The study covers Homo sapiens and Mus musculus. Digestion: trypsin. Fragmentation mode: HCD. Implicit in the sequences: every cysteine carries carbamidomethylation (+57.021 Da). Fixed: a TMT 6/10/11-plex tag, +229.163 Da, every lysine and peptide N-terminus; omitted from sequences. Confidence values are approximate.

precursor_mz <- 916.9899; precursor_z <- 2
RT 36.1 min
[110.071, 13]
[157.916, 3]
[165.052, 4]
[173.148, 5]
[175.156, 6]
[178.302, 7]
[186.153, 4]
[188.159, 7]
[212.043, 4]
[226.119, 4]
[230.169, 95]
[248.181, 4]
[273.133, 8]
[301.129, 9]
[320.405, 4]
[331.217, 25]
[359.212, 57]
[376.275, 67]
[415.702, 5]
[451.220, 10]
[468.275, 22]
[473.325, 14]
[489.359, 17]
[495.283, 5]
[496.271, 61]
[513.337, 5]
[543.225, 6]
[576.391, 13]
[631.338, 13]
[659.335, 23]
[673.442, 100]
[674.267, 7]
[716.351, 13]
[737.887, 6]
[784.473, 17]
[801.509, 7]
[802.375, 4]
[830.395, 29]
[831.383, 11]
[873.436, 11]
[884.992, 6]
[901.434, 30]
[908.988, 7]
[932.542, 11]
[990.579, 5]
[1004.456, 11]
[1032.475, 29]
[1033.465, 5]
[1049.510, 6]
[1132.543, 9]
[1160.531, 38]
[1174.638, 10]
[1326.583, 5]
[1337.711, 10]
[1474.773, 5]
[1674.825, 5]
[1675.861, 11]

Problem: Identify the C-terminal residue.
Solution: Lysine (K)

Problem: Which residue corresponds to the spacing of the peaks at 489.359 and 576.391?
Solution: Gap 87.032: serine (S), residue mass 87.032.

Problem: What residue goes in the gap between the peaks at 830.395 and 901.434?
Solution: The residue mass of alanine (A) is 71.037, which matches the gap of 71.039.

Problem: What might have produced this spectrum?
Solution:
1) EHYGNAMQPSIK | 0.99

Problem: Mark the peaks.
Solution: imm(H) = 110.071; QP internal = 226.119; tag ion = 230.169; HY-CO internal = 273.133; HY internal = 301.129; a1 = 331.217; b1 = 359.212; y1 = 376.275; b6^2+ = 451.220; a2 = 468.275; y2 = 489.359; b2 = 496.271; y3 = 576.391; a3 = 631.338; b3 = 659.335; y4 = 673.442; b4 = 716.351; y11^2+ = 737.887; y5-NH3 = 784.473; y5 = 801.509; b5 = 830.395; a6 = 873.436; b6 = 901.434; y6 = 932.542; b7 = 1032.475; a8 = 1132.543; b8 = 1160.531; y9 = 1174.638; y10 = 1337.711; y11 = 1474.773